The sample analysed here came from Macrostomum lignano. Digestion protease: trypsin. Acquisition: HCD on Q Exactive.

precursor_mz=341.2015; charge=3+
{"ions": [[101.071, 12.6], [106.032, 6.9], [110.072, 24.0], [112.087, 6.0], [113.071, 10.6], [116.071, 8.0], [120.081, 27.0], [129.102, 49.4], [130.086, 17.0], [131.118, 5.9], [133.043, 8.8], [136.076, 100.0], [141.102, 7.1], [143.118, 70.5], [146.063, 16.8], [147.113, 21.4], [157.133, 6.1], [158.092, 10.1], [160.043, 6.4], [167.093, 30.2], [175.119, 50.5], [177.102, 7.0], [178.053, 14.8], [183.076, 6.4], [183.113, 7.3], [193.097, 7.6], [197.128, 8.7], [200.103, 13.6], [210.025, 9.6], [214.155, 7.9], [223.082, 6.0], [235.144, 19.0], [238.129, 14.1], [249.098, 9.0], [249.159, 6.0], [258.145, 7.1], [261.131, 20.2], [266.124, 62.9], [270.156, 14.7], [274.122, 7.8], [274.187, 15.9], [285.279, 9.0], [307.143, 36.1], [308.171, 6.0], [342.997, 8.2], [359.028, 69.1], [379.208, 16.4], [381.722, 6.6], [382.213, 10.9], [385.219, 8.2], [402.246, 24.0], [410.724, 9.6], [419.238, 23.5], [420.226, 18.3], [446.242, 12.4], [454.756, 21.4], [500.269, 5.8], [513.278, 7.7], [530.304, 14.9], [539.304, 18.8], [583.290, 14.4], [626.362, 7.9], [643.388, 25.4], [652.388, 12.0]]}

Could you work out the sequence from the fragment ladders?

Precursor m/z = 341.2015, charge = 3+, neutral mass = 1020.583 Da.

y ladder, starting at 19.018 for water plus a proton, read from the C-terminus:
y1 175.119: +156.101 = R
y2 274.187: +99.068 = V
y3 402.246: +128.059 = Q
y4 530.304: +128.058 = Q
y5 643.388: +113.084 = L/I
Gap from the last y ion to MH+: 378.20 = an unread stretch

Sequence with mass gaps: <378.20>LQQVR. L = Leu or Ile.

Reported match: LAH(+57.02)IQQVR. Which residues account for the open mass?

378.20 = LAH(+57.02) (calculated 378.202)
Peptide mass: 1020.583 Da (calculated).

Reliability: 90%
Annotated peaks:
| m/z | ion |
|---|---|
| 101.071 | Q immonium |
| 110.072 | H immonium |
| 112.087 | R-NH3 immonium |
| 157.133 | a2+ |
| 158.092 | y1-NH3+ |
| 175.119 | y1+ |
| 274.187 | y2+ |
| 379.208 | b3+ |
| 385.219 | y3-NH3+ |
| 402.246 | y3+ |
| 410.724 | y6-NH3++ |
| 419.238 | y6++ |
| 446.242 | y7-NH3++ |
| 454.756 | y7++ |
| 513.278 | y4-NH3+ |
| 530.304 | y4+ |
| 626.362 | y5-NH3+ |
| 643.388 | y5+ |